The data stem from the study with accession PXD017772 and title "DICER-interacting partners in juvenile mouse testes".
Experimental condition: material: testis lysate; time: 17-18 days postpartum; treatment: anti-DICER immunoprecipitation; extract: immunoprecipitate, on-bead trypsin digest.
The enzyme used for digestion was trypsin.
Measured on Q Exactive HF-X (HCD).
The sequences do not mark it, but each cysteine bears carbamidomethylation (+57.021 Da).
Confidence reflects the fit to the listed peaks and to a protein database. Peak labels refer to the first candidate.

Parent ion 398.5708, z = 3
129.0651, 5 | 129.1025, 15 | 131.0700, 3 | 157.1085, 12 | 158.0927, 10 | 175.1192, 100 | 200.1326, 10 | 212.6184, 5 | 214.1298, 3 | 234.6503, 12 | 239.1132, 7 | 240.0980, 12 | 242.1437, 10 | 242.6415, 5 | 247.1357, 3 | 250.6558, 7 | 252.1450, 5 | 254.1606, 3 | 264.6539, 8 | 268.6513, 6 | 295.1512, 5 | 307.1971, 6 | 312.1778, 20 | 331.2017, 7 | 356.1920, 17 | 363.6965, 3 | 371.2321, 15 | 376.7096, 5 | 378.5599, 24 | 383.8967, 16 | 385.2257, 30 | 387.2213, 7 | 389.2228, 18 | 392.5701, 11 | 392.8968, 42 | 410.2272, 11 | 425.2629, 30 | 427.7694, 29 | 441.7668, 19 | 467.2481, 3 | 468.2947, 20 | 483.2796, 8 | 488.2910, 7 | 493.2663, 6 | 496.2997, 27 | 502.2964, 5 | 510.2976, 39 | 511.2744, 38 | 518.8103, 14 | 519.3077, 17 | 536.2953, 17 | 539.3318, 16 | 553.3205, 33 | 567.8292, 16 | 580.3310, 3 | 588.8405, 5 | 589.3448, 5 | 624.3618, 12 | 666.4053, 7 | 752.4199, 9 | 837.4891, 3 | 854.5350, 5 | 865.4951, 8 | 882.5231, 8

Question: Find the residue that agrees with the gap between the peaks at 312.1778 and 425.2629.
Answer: The observed gap, 113.0851, agrees with the residue mass of leucine or isoleucine (L/I), 113.0841.

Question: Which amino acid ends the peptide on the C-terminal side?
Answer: Arginine (R).

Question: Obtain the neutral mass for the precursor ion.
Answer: M = (m/z − 1.00728) × 3 = 1192.691 Da.

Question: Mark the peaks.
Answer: 157.1085: b2(2+), 158.0927: y1-17, 175.1192: y1, 214.1298: b3(2+), 264.6539: b4(2+), 268.6513: y4-17(2+), 295.1512: y2-17, 312.1778: y2, 376.7096: b6-17(2+), 385.2257: b6(2+), 392.5701: prec-18(3+), 392.8968: prec-17(3+), 410.2272: b3-17, 425.2629: y3, 441.7668: b7(2+), 510.2976: b8(2+), 511.2744: b4-17, 519.3077: y8(2+), 536.2953: y4-17, 553.3205: y4, 624.3618: b5-17, 666.4053: y5, 752.4199: b6-17, 854.5350: a7, 865.4951: b7-17, 882.5231: b7

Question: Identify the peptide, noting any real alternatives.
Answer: RRNTLQLHR, near certain

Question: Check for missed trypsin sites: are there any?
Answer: It contains 2, located after R1 and R2.

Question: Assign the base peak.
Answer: You are looking at y1 at m/z 175.1192, which corresponds to the last residue (R), charge 1+.

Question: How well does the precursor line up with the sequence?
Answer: That is an error of +0.4 ppm, since the calculated m/z is 398.5707.

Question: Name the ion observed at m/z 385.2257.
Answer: The ion observed at m/z 385.2257 is b6(2+). It represents the first 6 residues (RRNTLQ), charge 2+.